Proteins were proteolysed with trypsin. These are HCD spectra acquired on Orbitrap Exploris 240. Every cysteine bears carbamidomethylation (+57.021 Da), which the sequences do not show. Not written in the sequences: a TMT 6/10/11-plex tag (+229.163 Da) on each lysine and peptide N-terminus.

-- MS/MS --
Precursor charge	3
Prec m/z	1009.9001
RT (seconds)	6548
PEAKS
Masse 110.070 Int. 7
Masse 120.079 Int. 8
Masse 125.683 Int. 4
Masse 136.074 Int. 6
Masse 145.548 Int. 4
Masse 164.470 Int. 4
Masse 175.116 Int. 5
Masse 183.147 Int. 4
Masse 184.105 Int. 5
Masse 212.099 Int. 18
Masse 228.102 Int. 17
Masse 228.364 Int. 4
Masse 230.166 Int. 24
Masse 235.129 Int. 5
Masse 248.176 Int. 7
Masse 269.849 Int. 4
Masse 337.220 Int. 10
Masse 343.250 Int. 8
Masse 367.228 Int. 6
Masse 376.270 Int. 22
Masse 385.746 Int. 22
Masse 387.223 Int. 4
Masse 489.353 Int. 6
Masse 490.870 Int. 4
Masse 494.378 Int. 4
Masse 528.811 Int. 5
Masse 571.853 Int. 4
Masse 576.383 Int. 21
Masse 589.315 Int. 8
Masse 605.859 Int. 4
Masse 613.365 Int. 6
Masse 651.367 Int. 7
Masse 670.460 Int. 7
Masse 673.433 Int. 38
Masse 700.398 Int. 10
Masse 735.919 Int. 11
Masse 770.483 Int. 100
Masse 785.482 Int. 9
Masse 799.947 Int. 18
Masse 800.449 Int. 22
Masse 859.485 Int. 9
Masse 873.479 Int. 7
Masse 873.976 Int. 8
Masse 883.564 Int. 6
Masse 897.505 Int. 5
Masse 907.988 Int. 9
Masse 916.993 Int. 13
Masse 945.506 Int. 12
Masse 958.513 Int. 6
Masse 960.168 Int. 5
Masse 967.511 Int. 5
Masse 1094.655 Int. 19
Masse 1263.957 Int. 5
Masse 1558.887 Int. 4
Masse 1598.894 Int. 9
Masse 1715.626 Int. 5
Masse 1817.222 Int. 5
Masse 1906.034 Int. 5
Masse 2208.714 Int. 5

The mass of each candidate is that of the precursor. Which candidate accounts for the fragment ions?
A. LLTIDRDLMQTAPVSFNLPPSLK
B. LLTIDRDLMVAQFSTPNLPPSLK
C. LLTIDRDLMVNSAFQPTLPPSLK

Choose B, LLTIDRDLMVAQFSTPNLPPSLK. Matched b and y ions per candidate: 11 for A, 16 for B and 11 for C.

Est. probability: 0.99
Identified fragments:
mz,ion
120.08,imm(F)
184.11,int. PN-CO
212.10,int. PN
230.17,whole tag
337.22,y4²⁺
343.25,b1
376.27,y1
385.75,y5²⁺
489.35,y2
528.81,b7²⁺
576.38,y3
670.46,b4
673.43,y4
700.40,b10²⁺
735.92,b11²⁺
770.48,y5
785.48,b5
799.95,b12²⁺
800.45,b12²⁺ M+1
873.48,b13²⁺
873.98,b13²⁺ M+1
883.56,y6
907.99,b14-H2O²⁺
916.99,b14²⁺
958.51,b15-H2O²⁺
967.51,b15²⁺
1094.66,y8
1598.89,b12